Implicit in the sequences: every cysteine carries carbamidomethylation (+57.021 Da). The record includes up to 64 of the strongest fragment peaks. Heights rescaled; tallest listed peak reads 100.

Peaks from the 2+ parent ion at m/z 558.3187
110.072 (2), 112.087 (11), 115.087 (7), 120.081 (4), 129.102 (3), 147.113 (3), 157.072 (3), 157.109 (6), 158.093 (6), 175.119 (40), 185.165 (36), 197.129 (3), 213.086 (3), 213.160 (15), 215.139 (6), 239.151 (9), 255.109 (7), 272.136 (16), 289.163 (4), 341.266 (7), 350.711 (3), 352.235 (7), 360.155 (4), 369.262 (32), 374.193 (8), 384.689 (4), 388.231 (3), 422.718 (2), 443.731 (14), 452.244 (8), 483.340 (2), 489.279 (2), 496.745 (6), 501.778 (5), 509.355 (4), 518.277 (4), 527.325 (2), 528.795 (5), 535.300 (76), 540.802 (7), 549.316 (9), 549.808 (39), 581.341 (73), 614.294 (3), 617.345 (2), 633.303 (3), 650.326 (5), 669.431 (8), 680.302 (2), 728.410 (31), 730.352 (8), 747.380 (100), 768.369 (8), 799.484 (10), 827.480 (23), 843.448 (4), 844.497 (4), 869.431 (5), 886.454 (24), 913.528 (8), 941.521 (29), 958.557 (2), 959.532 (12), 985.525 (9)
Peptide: LVRPDFVNR (almost certain)
Modifications: none
Formula: C50H82N16O13
Bond coverage: 8 of 8
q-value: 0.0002
Protein match: Ribonuclease E (rne, Q9KQG8)
Location: 246-254
Precursor neutral mass: 1114.623 Da
Residues the ladder does not order: none
Matched peaks:
Imm-R-NH3 112.09
Imm-F 120.08
y1-H2O 157.11
y1-NH3 158.09
y1 175.12
a2 185.17
int PD 213.09
b2 213.16
y2-NH3 272.14
y2 289.16
a3 341.27
b3-NH3 352.24
int PDF 360.16
b3 369.26
y6^2+ 374.19
y3 388.23
y7-NH3^2+ 443.73
y7^2+ 452.24
y8^2+ 501.78
y4-NH3 518.28
y4 535.30
precursor-H2O^2+ 549.32
precursor-NH3^2+ 549.81
b5 581.34
y5-NH3 633.30
y5 650.33
b6 728.41
y6-NH3 730.35
y6 747.38
a7 799.48
b7 827.48
y7-NH3 886.45
a8 913.53
b8 941.52
y8-NH3 985.53

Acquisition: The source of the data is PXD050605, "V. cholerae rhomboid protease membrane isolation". The sample was sourced from Vibrio cholerae O1 biovar El Tor str. N16961. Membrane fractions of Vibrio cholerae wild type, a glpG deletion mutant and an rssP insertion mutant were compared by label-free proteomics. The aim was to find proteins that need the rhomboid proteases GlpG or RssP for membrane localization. The sample: strain: N16961; material: membrane fraction; fraction: gel band 10. Digestion of the proteins employed trypsin. Acquisition instrument: Orbitrap Fusion Lumos.